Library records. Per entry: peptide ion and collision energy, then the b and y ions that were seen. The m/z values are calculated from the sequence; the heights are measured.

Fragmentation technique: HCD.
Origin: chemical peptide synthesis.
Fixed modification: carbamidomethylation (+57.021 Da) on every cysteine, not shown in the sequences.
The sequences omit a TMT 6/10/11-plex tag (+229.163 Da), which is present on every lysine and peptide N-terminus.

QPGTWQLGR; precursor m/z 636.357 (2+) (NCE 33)
mass_to_charge 175.119 | intensity 15 | label y1,
mass_to_charge 232.140 | intensity 3 | label y2,
mass_to_charge 345.224 | intensity 3 | label y3,
mass_to_charge 358.229 | intensity 100 | label b1,
mass_to_charge 457.746 | intensity 4 | label y8²⁺,
mass_to_charge 512.303 | intensity 2 | label b3,
mass_to_charge 613.351 | intensity 10 | label b4,
mass_to_charge 659.362 | intensity 2 | label y5,
mass_to_charge 760.410 | intensity 1 | label y6,
mass_to_charge 799.430 | intensity 4 | label b5,
mass_to_charge 817.432 | intensity 3 | label y7,
mass_to_charge 914.484 | intensity 53 | label y8,
mass_to_charge 927.489 | intensity 6 | label b6,
mass_to_charge 1040.573 | intensity 2 | label b7,
mass_to_charge 1097.594 | intensity 3 | label b8

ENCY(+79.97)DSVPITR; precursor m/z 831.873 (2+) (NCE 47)
mass_to_charge 175.119 | intensity 100 | label y1,
mass_to_charge 276.167 | intensity 25 | label y2,
mass_to_charge 359.213 | intensity 44 | label b1,
mass_to_charge 473.256 | intensity 20 | label b2,
mass_to_charge 486.303 | intensity 68 | label y4,
mass_to_charge 585.372 | intensity 11 | label y5,
mass_to_charge 633.286 | intensity 20 | label b3,
mass_to_charge 672.404 | intensity 47 | label y6,
mass_to_charge 787.431 | intensity 6 | label y7,
mass_to_charge 991.343 | intensity 31 | label b5,
mass_to_charge 1078.375 | intensity 6 | label b6

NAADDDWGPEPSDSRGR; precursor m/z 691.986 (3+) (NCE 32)
mass_to_charge 175.119 | intensity 9 | label y1,
mass_to_charge 232.140 | intensity 13 | label y2,
mass_to_charge 238.140 | intensity 52 | label y4²⁺,
mass_to_charge 295.654 | intensity 3 | label y5²⁺,
mass_to_charge 339.170 | intensity 2 | label y6²⁺,
mass_to_charge 344.213 | intensity 27 | label b1,
mass_to_charge 387.696 | intensity 51 | label y7²⁺,
mass_to_charge 415.250 | intensity 34 | label b2,
mass_to_charge 452.218 | intensity 2 | label y8²⁺,
mass_to_charge 475.274 | intensity 19 | label y4,
mass_to_charge 486.287 | intensity 19 | label b3,
mass_to_charge 500.744 | intensity 12 | label y9²⁺,
mass_to_charge 529.255 | intensity 17 | label y10²⁺,
mass_to_charge 590.300 | intensity 2 | label y5,
mass_to_charge 601.314 | intensity 34 | label b4,
mass_to_charge 622.294 | intensity 30 | label y11²⁺,
mass_to_charge 677.333 | intensity 2 | label y6,
mass_to_charge 679.808 | intensity 6 | label y12²⁺,
mass_to_charge 716.341 | intensity 35 | label b5,
mass_to_charge 737.321 | intensity 4 | label y13²⁺,
mass_to_charge 774.385 | intensity 16 | label y7,
mass_to_charge 830.353 | intensity 5 | label y15²⁺,
mass_to_charge 831.368 | intensity 100 | label b6,
mass_to_charge 903.428 | intensity 2 | label y8,
mass_to_charge 950.419 | intensity 2 | label b16²⁺,
mass_to_charge 1000.481 | intensity 2 | label y9,
mass_to_charge 1017.448 | intensity 9 | label b7,
mass_to_charge 1057.502 | intensity 5 | label y10,
mass_to_charge 1074.469 | intensity 19 | label b8,
mass_to_charge 1300.564 | intensity 3 | label b10

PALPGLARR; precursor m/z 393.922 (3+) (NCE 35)
mass_to_charge 175.119 | intensity 42 | label y1,
mass_to_charge 201.632 | intensity 3 | label y3²⁺,
mass_to_charge 258.174 | intensity 5 | label y4²⁺,
mass_to_charge 286.685 | intensity 1 | label y5²⁺,
mass_to_charge 331.220 | intensity 2 | label y2,
mass_to_charge 335.211 | intensity 56 | label y6²⁺,
mass_to_charge 391.753 | intensity 8 | label y7²⁺,
mass_to_charge 398.260 | intensity 100 | label b2,
mass_to_charge 402.257 | intensity 10 | label y3,
mass_to_charge 427.272 | intensity 3 | label y8²⁺,
mass_to_charge 503.324 | intensity 10 | label b8²⁺,
mass_to_charge 511.344 | intensity 56 | label b3,
mass_to_charge 515.341 | intensity 3 | label y4,
mass_to_charge 572.363 | intensity 11 | label y5,
mass_to_charge 608.397 | intensity 2 | label b4,
mass_to_charge 665.418 | intensity 11 | label b5,
mass_to_charge 669.415 | intensity 27 | label y6,
mass_to_charge 778.502 | intensity 2 | label b6,
mass_to_charge 782.500 | intensity 1 | label y7,
mass_to_charge 853.537 | intensity 2 | label y8

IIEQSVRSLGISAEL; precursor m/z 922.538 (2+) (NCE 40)
mass_to_charge 132.102 | intensity 4 | label y1,
mass_to_charge 343.254 | intensity 100 | label b1,
mass_to_charge 456.338 | intensity 37 | label b2,
mass_to_charge 528.324 | intensity 16 | label b7²⁺,
mass_to_charge 571.840 | intensity 7 | label b8²⁺,
mass_to_charge 585.381 | intensity 37 | label b3,
mass_to_charge 628.382 | intensity 5 | label b9²⁺,
mass_to_charge 656.893 | intensity 18 | label b10²⁺,
mass_to_charge 713.440 | intensity 37 | label b4,
mass_to_charge 756.951 | intensity 15 | label b12²⁺,
mass_to_charge 792.470 | intensity 5 | label b13²⁺,
mass_to_charge 800.472 | intensity 34 | label b5,
mass_to_charge 856.991 | intensity 9 | label b14²⁺,
mass_to_charge 899.540 | intensity 13 | label b6,
mass_to_charge 945.536 | intensity 6 | label y9,
mass_to_charge 1044.605 | intensity 5 | label y10,
mass_to_charge 1131.637 | intensity 8 | label y11,
mass_to_charge 1259.695 | intensity 16 | label y12,
mass_to_charge 1388.738 | intensity 27 | label y13,
mass_to_charge 1501.822 | intensity 27 | label y14

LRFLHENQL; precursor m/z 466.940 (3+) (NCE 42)
mass_to_charge 132.102 | intensity 22 | label y1,
mass_to_charge 250.181 | intensity 38 | label b2²⁺,
mass_to_charge 260.160 | intensity 1 | label y2,
mass_to_charge 323.716 | intensity 24 | label b3²⁺,
mass_to_charge 343.254 | intensity 10 | label b1,
mass_to_charge 380.258 | intensity 45 | label b4²⁺,
mass_to_charge 448.787 | intensity 100 | label b5²⁺,
mass_to_charge 513.308 | intensity 33 | label b6²⁺,
mass_to_charge 570.330 | intensity 23 | label b7²⁺,
mass_to_charge 646.424 | intensity 5 | label b3,
mass_to_charge 759.508 | intensity 12 | label b4,
mass_to_charge 896.567 | intensity 2 | label b5